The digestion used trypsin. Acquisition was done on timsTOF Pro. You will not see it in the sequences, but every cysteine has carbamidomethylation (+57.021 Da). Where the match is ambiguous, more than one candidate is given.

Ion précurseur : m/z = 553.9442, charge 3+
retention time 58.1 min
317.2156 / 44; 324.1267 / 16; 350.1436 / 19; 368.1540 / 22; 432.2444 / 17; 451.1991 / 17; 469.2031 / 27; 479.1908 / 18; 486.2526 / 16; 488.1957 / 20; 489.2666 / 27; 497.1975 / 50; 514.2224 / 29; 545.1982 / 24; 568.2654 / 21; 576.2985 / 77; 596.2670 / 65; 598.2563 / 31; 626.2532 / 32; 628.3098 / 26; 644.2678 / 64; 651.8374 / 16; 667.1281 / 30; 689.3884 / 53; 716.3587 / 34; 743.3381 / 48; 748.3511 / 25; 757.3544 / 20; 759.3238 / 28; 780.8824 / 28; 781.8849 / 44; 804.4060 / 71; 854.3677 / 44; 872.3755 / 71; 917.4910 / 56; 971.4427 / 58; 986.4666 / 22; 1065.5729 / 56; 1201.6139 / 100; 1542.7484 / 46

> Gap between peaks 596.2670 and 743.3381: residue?
The observed gap, 147.0711, agrees with the residue mass of phenylalanine (F), 147.0684.

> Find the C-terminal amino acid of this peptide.
Lysine, K.

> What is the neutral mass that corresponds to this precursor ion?
1658.811 Da, which is the difference m/z − 1.00728 multiplied by 3.

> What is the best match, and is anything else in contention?
VEETHFIDLSGDIGK
Assignment confidence: 99%
Other possibilities: none found

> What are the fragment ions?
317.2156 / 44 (y3); 324.1267 / 16 (?); 350.1436 / 19 (internal ETH-H2O); 368.1540 / 22 (internal ETH); 432.2444 / 17 (y4); 451.1991 / 17 (?); 469.2031 / 27 (?); 479.1908 / 18 (?); 486.2526 / 16 (?); 488.1957 / 20 (?); 489.2666 / 27 (y5); 497.1975 / 50 (internal EETH); 514.2224 / 29 (?); 545.1982 / 24 (?); 568.2654 / 21 (?); 576.2985 / 77 (y6); 596.2670 / 65 (b5); 598.2563 / 31 (?); 626.2532 / 32 (?); 628.3098 / 26 (?); 644.2678 / 64 (?); 651.8374 / 16 (y12++); 667.1281 / 30 (?); 689.3884 / 53 (y7); 716.3587 / 34 (y13++); 743.3381 / 48 (b6); 748.3511 / 25 (b14-H2O++); 757.3544 / 20 (b14++); 759.3238 / 28 (?); 780.8824 / 28 (y14++); 781.8849 / 44 (?); 804.4060 / 71 (y8); 854.3677 / 44 (?); 872.3755 / 71 (?); 917.4910 / 56 (y9); 971.4427 / 58 (b8); 986.4666 / 22 (?); 1065.5729 / 56 (?); 1201.6139 / 100 (y11); 1542.7484 / 46 (y14-H2O)

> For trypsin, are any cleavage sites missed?
No, none.